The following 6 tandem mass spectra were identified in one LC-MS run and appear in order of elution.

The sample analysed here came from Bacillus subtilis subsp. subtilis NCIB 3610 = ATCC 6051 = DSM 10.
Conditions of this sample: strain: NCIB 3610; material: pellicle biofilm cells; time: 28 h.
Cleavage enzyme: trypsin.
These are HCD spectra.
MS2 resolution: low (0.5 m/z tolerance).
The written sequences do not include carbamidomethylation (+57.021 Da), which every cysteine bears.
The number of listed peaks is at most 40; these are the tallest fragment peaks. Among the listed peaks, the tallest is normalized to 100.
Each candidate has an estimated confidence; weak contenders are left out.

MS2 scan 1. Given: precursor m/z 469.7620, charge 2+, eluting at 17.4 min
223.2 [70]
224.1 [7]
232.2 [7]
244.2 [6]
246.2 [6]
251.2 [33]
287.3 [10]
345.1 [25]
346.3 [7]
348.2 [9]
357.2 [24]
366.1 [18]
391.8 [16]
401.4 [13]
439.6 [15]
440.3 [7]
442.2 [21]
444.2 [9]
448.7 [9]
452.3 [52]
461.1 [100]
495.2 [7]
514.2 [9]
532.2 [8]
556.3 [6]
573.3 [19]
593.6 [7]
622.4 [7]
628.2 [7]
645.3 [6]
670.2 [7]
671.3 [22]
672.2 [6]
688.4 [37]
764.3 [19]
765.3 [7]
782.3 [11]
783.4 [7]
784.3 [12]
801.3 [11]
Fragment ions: a2+ 223.2 | b2+ 251.2 | y4++ 287.3 | b3-H2O+ 348.2 | b3+ 366.1 | y6++ 401.4 | y3+ 444.2 | p-H2O++ 461.1 | b4+ 495.2 | y4-NH3+ 556.3 | y4+ 573.3 | y5-NH3+ 671.3 | y5-NH3+ iso1 672.2 | y5+ 688.4 | b6+ 764.3 | b6+ iso1 765.3 | y6-NH3+ 784.3 | y6+ 801.3
Assignment: HIDELRR (prob. 99%)
Bond coverage: 5 of 6; From protein: UDP-N-acetylglucosamine 1-carboxyvinyltransferase 2 (murAB, P19670); Measured neutral mass: 937.509 Da; Residues the ladder does not order: L5-R6

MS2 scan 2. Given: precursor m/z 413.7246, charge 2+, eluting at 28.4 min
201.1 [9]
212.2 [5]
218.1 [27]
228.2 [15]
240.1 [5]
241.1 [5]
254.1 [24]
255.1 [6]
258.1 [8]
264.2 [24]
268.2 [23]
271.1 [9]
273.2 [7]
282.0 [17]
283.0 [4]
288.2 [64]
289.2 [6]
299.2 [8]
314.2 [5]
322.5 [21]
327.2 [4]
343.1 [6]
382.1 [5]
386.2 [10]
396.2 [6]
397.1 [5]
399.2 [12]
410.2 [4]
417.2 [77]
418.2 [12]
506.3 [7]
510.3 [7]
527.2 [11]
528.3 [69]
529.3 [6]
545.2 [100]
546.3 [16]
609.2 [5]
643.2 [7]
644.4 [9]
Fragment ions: a3+ 254.1 | y4-H2O++ or b3-H2O+ 264.2 | y2-NH3+ 271.1 | y4++ 273.2 | b3+ 282.0 | y2+ 288.2 | a4+ 382.1 | y3-H2O+ 399.2 | b4+ 410.2 | y3+ 417.2 | y3+ iso1 418.2 | y4-NH3+ 528.3 | y4-NH3+ iso1 529.3 | y4+ 545.2 | y4+ iso1 546.3 | y5+ 644.4
Assignment: (pyro)-QAVQELR (prob. 99%)
Bond coverage: 4 of 6; From protein: N5-carboxyaminoimidazole ribonucleotide synthase (purK, P12045); Measured neutral mass: 825.435 Da; Residues the ladder does not order: Q1-A2, L6-R7

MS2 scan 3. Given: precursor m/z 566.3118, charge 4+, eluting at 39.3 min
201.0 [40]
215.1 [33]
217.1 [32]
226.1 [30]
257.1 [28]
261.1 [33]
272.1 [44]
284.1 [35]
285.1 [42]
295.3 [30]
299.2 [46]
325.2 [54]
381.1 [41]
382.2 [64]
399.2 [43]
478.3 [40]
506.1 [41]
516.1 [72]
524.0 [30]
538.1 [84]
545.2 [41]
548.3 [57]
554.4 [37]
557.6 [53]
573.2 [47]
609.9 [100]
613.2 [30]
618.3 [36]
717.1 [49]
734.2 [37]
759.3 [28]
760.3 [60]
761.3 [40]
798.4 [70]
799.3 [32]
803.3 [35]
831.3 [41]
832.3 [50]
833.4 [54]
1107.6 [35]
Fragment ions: b4+ 516.1 | y10++ 554.4 | y5+ 573.2 | b5+ 613.2 | y11++ 618.3 | b6+ 760.3 | y7+ 798.4 | y7+ iso1 799.3 | b7+ 831.3 | y10+ 1107.6
Assignment: RTEEPFAPVQPVIPKPSVDR (prob. 90%)
Bond coverage: 8 of 19; From protein: Polyketide synthase PksL (pksL, Q05470); Measured neutral mass: 2261.218 Da; Residues the ladder does not order: R1-E4, P8-V9, P11-I13, P14-K15, P16-R20

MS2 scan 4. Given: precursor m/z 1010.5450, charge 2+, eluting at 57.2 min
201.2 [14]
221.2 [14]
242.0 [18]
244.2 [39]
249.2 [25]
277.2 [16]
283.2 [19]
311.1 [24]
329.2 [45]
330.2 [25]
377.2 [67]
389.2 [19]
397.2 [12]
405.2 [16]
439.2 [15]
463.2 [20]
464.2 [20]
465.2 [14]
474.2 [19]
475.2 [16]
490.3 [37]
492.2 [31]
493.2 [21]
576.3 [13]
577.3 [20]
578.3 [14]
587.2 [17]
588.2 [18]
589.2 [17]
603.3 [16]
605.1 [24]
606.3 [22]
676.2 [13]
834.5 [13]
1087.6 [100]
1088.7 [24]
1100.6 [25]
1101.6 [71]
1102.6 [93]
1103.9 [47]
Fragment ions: a2+ 221.2 | b2+ 249.2 | b3+ 377.2 | y3+ 389.2 | b4+ 490.3 | b5+ 603.3 | y9+ 1087.6 | y9+ iso1 1088.7
Assignment: TFQIITTQPELMVETIR (prob. 90%)
Bond coverage: 6 of 16; From protein: UPF0750 membrane protein YdeO (ydeO, P96672); Measured neutral mass: 2019.075 Da; Residues the ladder does not order: T1-F2, T6-Q8, P9-E14, T15-R17

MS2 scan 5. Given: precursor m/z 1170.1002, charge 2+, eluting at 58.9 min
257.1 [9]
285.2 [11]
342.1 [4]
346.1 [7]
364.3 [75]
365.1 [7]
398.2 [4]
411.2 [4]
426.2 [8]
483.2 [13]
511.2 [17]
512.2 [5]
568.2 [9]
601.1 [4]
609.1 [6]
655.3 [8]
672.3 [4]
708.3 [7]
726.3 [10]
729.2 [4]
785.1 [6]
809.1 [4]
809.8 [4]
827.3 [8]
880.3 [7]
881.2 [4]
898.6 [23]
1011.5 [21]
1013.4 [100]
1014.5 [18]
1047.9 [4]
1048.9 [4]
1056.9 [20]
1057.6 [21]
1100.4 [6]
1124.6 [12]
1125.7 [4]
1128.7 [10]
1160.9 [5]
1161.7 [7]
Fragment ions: b3-H2O+ 346.1 | b3+ 364.3 | b3+ iso1 365.1 | a4+ 483.2 | b4+ 511.2 | b4+ iso1 512.2 | b5+ 568.2 | y5+ 609.1 | b6+ 655.3 | b7-H2O+ 708.3 | b7+ 726.3 | b8+ 827.3 | b9-H2O+ 880.3 | b9-H2O+ iso1 881.2 | b9+ 898.6 | b10+ 1011.5 | y8+ 1013.4 | y8+ iso1 1014.5 | y19++ 1056.9 | b11+ 1124.6 | b11+ iso1 1125.7 | y9+ 1128.7
Assignment: ILHFGSATALLSDPFCSAYLR (prob. 99%)
Bond coverage: 13 of 20; From protein: Uncharacterized sugar kinase YdjE (ydjE, O34768); Measured neutral mass: 2338.186 Da; Residues the ladder does not order: P14-C16, S17-R21

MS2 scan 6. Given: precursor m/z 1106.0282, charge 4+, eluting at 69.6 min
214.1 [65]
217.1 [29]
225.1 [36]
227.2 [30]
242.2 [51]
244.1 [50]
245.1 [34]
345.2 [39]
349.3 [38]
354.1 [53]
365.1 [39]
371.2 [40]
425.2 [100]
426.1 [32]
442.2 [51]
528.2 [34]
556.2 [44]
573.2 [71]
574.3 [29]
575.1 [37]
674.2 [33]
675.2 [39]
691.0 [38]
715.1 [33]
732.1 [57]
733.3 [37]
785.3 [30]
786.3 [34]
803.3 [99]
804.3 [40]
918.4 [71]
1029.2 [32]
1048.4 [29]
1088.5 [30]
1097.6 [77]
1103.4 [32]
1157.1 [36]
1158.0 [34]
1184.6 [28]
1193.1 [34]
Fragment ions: a2+ 214.1 | b2+ 242.2 | y3+ 365.1 | b3+ 371.2 | b4+ 442.2 | y4+ 528.2 | b5+ 573.2 | b5+ iso1 574.3 | b6+ 674.2 | y5+ 675.2 | y6+ 732.1 | b7-H2O+ or y7-H2O+ 785.3 | y7+ or b7+ 803.3 | b8+ 918.4 | y9+ 1103.4 | y20++ 1157.1 | y10-H2O+ 1184.6 | y21++ 1193.1
Assignment: QLEAMTEDETDQIANYANASALLYHSLPEVNWAGFYFAK (prob. 90%)
Bond coverage: 13 of 38; From protein: Protein YtsP (ytsP, O34553); Measured neutral mass: 4420.084 Da; Residues the ladder does not order: Q1-L2, E7-D8, E9-N18, S20-V30, N31-A33, F37-K39